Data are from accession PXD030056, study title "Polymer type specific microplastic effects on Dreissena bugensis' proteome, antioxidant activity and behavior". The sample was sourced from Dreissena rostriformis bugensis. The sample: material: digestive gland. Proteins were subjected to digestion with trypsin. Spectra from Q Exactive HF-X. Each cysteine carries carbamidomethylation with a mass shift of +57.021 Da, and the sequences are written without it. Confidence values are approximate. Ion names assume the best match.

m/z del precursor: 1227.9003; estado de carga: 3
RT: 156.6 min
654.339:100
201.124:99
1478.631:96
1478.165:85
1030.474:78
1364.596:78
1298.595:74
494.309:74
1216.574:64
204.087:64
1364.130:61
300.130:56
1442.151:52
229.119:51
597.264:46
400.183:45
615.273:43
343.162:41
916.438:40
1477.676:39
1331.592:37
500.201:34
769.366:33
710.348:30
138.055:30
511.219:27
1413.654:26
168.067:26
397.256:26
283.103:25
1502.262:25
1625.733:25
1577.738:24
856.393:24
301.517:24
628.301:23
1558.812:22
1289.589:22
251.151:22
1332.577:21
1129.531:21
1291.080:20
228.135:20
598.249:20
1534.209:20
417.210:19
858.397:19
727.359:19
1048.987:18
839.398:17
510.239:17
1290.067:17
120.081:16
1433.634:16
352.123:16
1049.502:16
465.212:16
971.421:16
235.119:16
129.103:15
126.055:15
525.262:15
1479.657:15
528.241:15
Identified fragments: y5 at 654.339 | a2 at 201.124 | y26^2+ isotope at 1478.165 | y8 at 1030.474 | y22^2+ at 1298.595 | y4 at 494.309 | y10 at 1216.574 | y23^2+ at 1364.130 | internal NGQ at 300.130 | y25^2+ at 1442.151 | b2 at 229.119 | b6-H2O at 597.264 | b4 at 400.183 | b6 at 615.273 | b3 at 343.162 | y7 at 916.438 | y26^2+ at 1477.676 | y11 at 1331.592 | internal PESAD at 500.201 | y6 at 769.366 | b7-H2O at 710.348 | b5-NH3 at 511.219 | y24^2+ at 1413.654 | y3 at 397.256 | y13 at 1625.733 | y28^2+ at 1577.738 | y22-H2O^2+ at 1289.589 | internal HL at 251.151 | y9 at 1129.531 | internal IN at 228.135 | b6-NH3 at 598.249 | y27^2+ at 1534.209 | y17^2+ at 1048.987 | b9-NH3 at 839.398 | b5-H2O at 510.239 | y22-NH3^2+ at 1290.067 | Imm-F at 120.081 | y25-NH3^2+ at 1433.634 | internal PH at 235.119 | y1-H2O at 129.103 | b5 at 528.241
Putative peptide: DINGQSIAGVMPESADKVEDFFDSVNFDCPHLK
Match confidence: 99%
Monoisotopic mass: 3680.6763 Da
Error: +0.7 ppm
Bond coverage: 21 of 32
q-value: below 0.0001
From protein: Chloride intracellular channel (DPMN_043868, A0A9D4D3I0)
Protein positions: 95-127
Neutral mass: 3680.679 Da
Order not fixed by the main ion series: D1-I2, P12-D16, K17-D20, H31-K33